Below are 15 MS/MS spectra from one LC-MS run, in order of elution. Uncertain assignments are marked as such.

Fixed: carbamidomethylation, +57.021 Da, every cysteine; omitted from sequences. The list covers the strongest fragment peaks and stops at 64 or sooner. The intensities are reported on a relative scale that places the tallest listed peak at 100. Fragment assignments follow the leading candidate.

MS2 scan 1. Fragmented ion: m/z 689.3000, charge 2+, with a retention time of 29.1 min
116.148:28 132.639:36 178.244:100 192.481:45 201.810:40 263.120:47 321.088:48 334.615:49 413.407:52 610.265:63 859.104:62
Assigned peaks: b6 at 610.265
Best candidate: [Gln->pyro-Glu]-QAGCPLYM[Oxidation]GPER
Chance of being right: 0.60

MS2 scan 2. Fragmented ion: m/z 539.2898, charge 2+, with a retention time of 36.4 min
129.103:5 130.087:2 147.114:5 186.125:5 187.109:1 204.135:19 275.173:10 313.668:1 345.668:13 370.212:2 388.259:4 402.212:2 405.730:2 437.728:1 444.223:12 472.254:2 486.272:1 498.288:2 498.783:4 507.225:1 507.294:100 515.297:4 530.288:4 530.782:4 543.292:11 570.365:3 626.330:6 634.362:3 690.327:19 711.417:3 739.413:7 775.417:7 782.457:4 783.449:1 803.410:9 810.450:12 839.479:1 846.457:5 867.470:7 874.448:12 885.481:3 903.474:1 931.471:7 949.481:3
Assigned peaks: y1 at 147.114, y2 at 204.135, y3 at 275.173, y4 at 388.259, y6 at 634.362, b4 at 444.223, b5 at 543.292, b6 at 690.327, b6++ at 345.668, b7 at 803.410, b7++ at 402.212, b8 at 874.448, b8++ at 437.728, b9 at 931.471, y1-H2O at 129.103, y1-NH3 at 130.087, y2-H2O at 186.125, y2-NH3 at 187.109, y6-CH4SO at 570.365, y9-H2O at 903.474, b6-CH4SO at 626.330, b7-CH4SO at 739.413, b8-CH4SO at 810.450, b9-CH4SO at 867.470, a5 at 515.297, a7 at 775.417, a8 at 846.457, parent-CH4SO++ at 507.294, parent-H2O++ at 530.288, parent-NH3++ at 530.782
Best candidate: RATDVM[Oxidation]LAGK
Chance of being right: 0.99
Matched intensity: 91%
Cleavages seen: 6 of 9
Protein's organism: Caenorhabditis elegans

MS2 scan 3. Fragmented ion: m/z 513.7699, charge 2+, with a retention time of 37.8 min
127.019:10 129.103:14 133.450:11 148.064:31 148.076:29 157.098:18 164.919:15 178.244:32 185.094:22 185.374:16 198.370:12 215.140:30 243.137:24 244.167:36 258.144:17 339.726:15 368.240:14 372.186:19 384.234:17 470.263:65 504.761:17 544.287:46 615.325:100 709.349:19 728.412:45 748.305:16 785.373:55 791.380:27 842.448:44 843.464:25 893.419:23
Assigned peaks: y5 at 544.287, y6 at 615.325, y7 at 728.412, y8 at 842.448, y9++ at 470.263, b2 at 185.094, a2 at 157.098, parent-H2O++ at 504.761
Best candidate: SPNLASQPGR
Chance of being right: 0.99
Matched intensity: 41%
Cleavages seen: 5 of 9
Protein's organism: Caenorhabditis elegans

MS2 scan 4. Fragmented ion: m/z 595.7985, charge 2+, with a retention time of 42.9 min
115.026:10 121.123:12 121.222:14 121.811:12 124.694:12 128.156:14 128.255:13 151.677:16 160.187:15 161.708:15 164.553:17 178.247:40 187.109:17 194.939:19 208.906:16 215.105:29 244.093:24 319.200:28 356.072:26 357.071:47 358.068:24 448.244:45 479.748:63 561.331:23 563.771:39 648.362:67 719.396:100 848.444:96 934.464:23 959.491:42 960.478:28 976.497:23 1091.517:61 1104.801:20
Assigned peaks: y3 at 319.200, y4 at 448.244, y5 at 561.331, y6 at 648.362, y7 at 719.396, y8 at 848.444, y9 at 976.497, y10 at 1091.517, b2 at 215.105, y9-H2O++ at 479.748, a2 at 187.109, int. DQ at 244.093
Best candidate: VDQEASIEATK
Chance of being right: 0.99
Matched intensity: 55%
Cleavages seen: 8 of 10
Protein's organism: Caenorhabditis elegans

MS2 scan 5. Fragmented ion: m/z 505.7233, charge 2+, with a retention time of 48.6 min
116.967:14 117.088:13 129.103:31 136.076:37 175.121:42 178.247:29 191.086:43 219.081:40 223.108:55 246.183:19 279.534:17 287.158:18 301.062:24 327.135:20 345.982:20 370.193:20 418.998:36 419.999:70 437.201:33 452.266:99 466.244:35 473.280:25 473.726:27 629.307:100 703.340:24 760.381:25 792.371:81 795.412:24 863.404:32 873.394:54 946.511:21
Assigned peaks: y1 at 175.121, y3 at 466.244, y4 at 629.307, y5 at 792.371, y6 at 863.404, b2 at 219.081, a2 at 191.086, parent-CH4SO++ at 473.726, imm(Y) at 136.076
Best candidate: M[Oxidation]AYYYQR
Chance of being right: 0.99
Matched intensity: 39%
Cleavages seen: 5 of 6
Protein's organism: Caenorhabditis elegans

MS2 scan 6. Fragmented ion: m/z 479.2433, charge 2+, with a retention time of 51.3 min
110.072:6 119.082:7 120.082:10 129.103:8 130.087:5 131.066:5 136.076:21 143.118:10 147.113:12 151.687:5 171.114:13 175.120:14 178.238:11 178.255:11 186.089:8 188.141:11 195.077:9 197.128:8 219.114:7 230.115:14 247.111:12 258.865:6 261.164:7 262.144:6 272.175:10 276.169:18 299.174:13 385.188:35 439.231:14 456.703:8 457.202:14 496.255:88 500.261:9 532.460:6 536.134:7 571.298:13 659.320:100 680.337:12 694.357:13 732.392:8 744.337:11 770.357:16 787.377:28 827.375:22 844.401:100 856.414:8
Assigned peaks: y1 at 175.120, y2 at 276.169, y3 at 439.231, y4 at 496.255, y5 at 659.320, y6 at 787.377, y7 at 844.401, b2 at 171.114, b3 at 299.174, y6-NH3 at 770.357, y6-H2O++ at 385.188, y7-NH3 at 827.375, a2 at 143.118, int. GQ at 186.089, imm(Y) at 136.076
Best candidate: LGQYGYTR
Chance of being right: 0.99
Matched intensity: 64%
Cleavages seen: 7 of 7
Protein's organism: Caenorhabditis elegans

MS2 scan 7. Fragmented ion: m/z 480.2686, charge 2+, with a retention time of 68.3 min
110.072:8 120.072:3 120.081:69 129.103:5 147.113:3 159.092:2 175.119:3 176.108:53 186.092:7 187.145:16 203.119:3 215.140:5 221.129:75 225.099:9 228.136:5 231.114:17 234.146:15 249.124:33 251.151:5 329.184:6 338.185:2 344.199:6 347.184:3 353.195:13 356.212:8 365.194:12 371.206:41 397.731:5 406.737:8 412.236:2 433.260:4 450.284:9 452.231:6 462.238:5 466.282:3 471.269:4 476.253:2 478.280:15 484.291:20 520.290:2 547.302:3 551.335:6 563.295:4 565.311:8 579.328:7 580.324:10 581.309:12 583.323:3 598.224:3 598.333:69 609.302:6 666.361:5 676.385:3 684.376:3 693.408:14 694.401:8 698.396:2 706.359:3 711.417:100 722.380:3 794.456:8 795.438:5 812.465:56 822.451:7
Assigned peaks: y1 at 147.113, y2 at 234.146, y3 at 371.206, y4 at 484.291, y5 at 598.333, y6 at 711.417, y6++ at 356.212, y7 at 812.465, y7++ at 406.737, b2 at 249.124, b4 at 476.253, y1-H2O at 129.103, y3-H2O at 353.195, y4-H2O at 466.282, y5-H2O at 580.324, y5-NH3 at 581.309, y6-H2O at 693.408, y7-H2O at 794.456, y7-NH3 at 795.438, y7-H2O++ at 397.731, b2-H2O at 231.114, b3-H2O at 344.199, a2 at 221.129, parent-H2O++ at 471.269, int. TI-CO at 187.145, int. TI at 215.140, int. HS at 225.099, int. IN at 228.136, int. LH at 251.151, int. TIN at 329.184, int. LHS at 338.185, int. NLH at 365.194, int. INLH at 478.280, imm(H) at 110.072, imm(F) at 120.081
Best candidate: FTINLHSK
Chance of being right: 0.99
Matched intensity: 80%
Cleavages seen: 7 of 7
Protein's organism: Caenorhabditis elegans

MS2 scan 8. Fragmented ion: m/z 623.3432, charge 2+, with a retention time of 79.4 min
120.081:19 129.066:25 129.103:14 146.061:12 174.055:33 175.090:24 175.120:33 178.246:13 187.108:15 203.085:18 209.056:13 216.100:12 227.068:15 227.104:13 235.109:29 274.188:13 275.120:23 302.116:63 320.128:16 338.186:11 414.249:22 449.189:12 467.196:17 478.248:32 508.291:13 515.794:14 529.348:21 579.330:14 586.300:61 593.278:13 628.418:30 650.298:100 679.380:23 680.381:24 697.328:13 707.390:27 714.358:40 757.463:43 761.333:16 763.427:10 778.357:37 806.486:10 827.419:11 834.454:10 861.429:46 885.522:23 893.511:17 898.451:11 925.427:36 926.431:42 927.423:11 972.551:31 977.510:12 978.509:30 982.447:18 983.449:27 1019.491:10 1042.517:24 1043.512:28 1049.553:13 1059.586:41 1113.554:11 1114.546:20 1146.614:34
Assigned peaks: y1 at 175.120, y4 at 529.348, y5 at 628.418, y6 at 757.463, y7 at 885.522, y8 at 972.551, y9 at 1059.586, y10 at 1146.614, b2 at 187.108
Best candidate: VSSSQEVQLLR
Chance of being right: 0.99
Matched intensity: 18%
Cleavages seen: 8 of 10
Protein's organism: Caenorhabditis elegans

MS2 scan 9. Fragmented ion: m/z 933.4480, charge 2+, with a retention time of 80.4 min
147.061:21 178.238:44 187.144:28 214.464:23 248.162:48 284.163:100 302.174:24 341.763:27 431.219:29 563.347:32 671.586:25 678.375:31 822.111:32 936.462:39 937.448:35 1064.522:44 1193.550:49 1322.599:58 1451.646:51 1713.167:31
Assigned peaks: y2 at 248.162, y5 at 563.347, y6 at 678.375, y8 at 936.462, y9 at 1064.522, y10 at 1193.550, y11 at 1322.599, y12 at 1451.646, b3 at 302.174, b3-H2O at 284.163, int. STLE at 431.219
Best candidate: ISTLEEEQEEDTTITK
Chance of being right: 0.99
Matched intensity: 66%
Cleavages seen: 9 of 15
Protein's organism: Caenorhabditis elegans

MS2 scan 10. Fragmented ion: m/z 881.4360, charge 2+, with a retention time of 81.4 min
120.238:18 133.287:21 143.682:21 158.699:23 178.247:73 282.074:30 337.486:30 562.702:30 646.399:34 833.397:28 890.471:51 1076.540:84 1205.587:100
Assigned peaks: y6 at 646.399, y8 at 890.471, y9 at 1076.540, y10 at 1205.587
Best candidate: AVGDTIEWEDGKNVTK
Chance of being right: 0.90
Matched intensity: 49%
Cleavages seen: 4 of 15
Protein's organism: Caenorhabditis elegans

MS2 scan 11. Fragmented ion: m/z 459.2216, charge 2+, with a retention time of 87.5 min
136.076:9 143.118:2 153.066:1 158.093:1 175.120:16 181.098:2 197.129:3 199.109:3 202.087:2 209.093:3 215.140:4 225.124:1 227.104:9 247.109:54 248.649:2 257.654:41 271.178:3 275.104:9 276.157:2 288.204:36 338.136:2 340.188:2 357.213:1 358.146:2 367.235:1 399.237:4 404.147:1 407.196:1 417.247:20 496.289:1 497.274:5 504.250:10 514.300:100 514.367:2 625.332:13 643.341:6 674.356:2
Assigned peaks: y1 at 175.120, y2 at 288.204, y3 at 417.247, y4 at 514.300, y4++ at 257.654, y5 at 643.341, b2 at 275.104, b3 at 404.147, y1-NH3 at 158.093, y2-NH3 at 271.178, y3-H2O at 399.237, y4-H2O at 496.289, y4-NH3 at 497.274, y4-H2O++ at 248.649, y5-H2O at 625.332, a2 at 247.109, int. EP-CO at 199.109, int. EP-H2O at 209.093, int. EP at 227.104, int. PEI at 340.188, imm(Y) at 136.076
Best candidate: [Gln->pyro-Glu]-QYEPEIR
Chance of being right: 0.99
Matched intensity: 90%
Cleavages seen: 5 of 6

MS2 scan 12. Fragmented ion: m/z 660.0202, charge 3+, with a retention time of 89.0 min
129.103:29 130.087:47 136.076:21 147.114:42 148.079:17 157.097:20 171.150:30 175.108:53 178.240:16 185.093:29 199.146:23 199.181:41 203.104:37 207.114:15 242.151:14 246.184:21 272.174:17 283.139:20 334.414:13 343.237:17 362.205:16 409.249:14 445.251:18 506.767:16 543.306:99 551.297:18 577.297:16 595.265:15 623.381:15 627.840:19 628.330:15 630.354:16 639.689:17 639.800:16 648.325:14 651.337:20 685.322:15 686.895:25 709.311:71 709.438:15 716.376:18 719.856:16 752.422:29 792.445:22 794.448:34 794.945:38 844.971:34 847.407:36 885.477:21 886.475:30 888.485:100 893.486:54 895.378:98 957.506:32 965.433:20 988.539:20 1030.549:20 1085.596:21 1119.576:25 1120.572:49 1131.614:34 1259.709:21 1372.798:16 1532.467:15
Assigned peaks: y1 at 147.114, y2 at 246.184, y3 at 409.249, y5 at 623.381, y6 at 752.422, y7++ at 445.251, y9 at 1131.614, y10 at 1259.709, y10++ at 630.354, y11 at 1372.798, y11++ at 686.895, y13++ at 794.448, y14++ at 844.971, y15++ at 888.485, b2 at 203.104, y1-H2O at 129.103, y1-NH3 at 130.087, b2-H2O at 185.093, a2 at 175.108, imm(Y) at 136.076, y13++ M+1 at 794.945
Best candidate: TTSTSQLKEIHETLYVK
Chance of being right: 0.99
Matched intensity: 38%
Cleavages seen: 12 of 16

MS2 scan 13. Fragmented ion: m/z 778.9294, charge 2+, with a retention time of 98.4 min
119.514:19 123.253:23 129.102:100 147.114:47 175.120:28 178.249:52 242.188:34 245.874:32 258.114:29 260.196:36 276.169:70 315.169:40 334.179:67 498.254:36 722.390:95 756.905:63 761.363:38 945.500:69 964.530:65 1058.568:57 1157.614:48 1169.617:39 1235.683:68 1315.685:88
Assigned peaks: y1 at 147.114, y2 at 260.196, y8 at 945.500, y9 at 1058.568, y11 at 1315.685, y12++ at 722.390, b2 at 242.188, y1-H2O at 129.102, y10-NH3 at 1169.617
Best candidate: IKEQIDEAQELLK
Chance of being right: 0.99
Matched intensity: 46%
Cleavages seen: 6 of 12
Protein's organism: Caenorhabditis elegans

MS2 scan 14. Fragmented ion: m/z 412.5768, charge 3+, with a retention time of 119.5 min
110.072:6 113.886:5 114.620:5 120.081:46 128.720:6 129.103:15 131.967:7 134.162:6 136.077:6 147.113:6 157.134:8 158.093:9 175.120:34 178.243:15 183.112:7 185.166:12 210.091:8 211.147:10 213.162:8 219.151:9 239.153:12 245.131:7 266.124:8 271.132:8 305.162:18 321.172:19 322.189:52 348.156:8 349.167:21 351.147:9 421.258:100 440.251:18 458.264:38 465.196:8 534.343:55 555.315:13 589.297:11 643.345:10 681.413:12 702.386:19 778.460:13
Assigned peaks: y1 at 175.120, y2 at 322.189, y3 at 421.258, y4 at 534.343, y5 at 681.413, y6 at 778.460, b4 at 458.264, b5 at 555.315, b6 at 702.386, y1-NH3 at 158.093, y2-NH3 at 305.162, b4-H2O at 440.251, int. IV-CO at 185.166, int. LP at 211.147, int. IV at 213.162, int. PF at 245.131, imm(F) at 120.081
Best candidate: SEKLPFIVFR
Chance of being right: 0.99
Matched intensity: 67%
Cleavages seen: 6 of 9
Protein's organism: Caenorhabditis elegans

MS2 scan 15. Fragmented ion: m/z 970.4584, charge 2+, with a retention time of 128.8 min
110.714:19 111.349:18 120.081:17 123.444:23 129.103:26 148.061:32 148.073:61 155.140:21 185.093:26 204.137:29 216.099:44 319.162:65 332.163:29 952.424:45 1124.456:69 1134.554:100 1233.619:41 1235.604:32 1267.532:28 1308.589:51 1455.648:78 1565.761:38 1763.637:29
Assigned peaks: y8 at 952.424, y10 at 1124.456, y12 at 1308.589, y13 at 1455.648, b2 at 216.099, imm(F) at 120.081
Best candidate: TNLGVFAIGDNNFGQCGR
Chance of being right: 0.90
Matched intensity: 33%
Cleavages seen: 5 of 17
Protein's organism: Caenorhabditis elegans

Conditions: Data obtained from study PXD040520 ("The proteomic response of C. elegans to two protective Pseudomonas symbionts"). Sample source (organism): Caenorhabditis elegans. The study asks how two protective Pseudomonas isolates from the natural C. elegans microbiota change the host proteome. Wild-type worms were raised on peptone-free medium plates with lawns of P. lurida MYb11, P. fluorescens MYb115 or the control E. coli OP50, and were harvested as young adults, with four biological replicates per diet. Sample conditions: material: whole body; genotype: wild type; treatment: Pseudomonas lurida MYb11; time: 12 h post L4 (young adult); medium: peptone-free medium plates. Proteolytic enzyme: trypsin. Recorded with HCD fragmentation (instrument: Orbitrap Fusion Lumos).